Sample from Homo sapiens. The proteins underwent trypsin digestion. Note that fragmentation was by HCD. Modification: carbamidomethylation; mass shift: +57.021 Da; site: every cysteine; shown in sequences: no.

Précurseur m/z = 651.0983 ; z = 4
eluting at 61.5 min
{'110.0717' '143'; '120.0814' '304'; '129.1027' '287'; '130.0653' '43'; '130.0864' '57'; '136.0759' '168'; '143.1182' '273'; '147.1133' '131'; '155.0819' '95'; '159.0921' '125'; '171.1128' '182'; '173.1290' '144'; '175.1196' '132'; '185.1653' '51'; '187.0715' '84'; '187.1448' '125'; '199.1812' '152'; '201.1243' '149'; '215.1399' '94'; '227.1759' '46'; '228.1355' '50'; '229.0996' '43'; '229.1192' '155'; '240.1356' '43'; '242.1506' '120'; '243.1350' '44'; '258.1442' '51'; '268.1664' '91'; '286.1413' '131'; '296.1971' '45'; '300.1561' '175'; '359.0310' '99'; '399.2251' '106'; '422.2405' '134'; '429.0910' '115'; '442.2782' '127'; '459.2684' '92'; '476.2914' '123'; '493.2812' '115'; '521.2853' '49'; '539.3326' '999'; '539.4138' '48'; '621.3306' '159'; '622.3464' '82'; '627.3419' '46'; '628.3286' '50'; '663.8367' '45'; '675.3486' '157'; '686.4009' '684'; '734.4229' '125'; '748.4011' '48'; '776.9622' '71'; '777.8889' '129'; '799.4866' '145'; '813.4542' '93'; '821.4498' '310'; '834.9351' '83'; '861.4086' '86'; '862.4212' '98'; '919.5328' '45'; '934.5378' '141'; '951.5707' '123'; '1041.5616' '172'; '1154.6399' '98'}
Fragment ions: y1 +K (147.1133); y3 +FQ (422.2405); y4 +A (493.2812); y5 +Q (621.3306); y6 +L (734.4229); y7 +S (821.4498); y8 +L (934.5378); b2 +IN[Deamidated] (229.1192); b3 +G (286.1413); b12^2 (663.8367); b14^2 +PM (777.8889); y1-H2O (129.1027); y1-NH3 (130.0864); a2 (201.1243); a3 (258.1442); int AAP (240.1356); int AVA (242.1506); imm H (110.0717); imm F (120.0814); imm Y (136.0759); imm W (159.0921)
Hits:
- IN[Deamidated]GKHYNWAVAAPMILSLQAFQK (90%)
- INGKHYN[Deamidated]WAVAAPMILSLQAFQK (5%)
Modifications: deamidation on N2
Formula: C121H185N31O31S
Mass error: +2.6 ppm
Share of listed intensity explained: 35%
Bonds covered: 11 of 22
Taxon: Homo sapiens
Observed mass: 2600.364 Da
Order not fixed by the main ion series: I1-N2, K4-A12, P13-M14, F21-Q22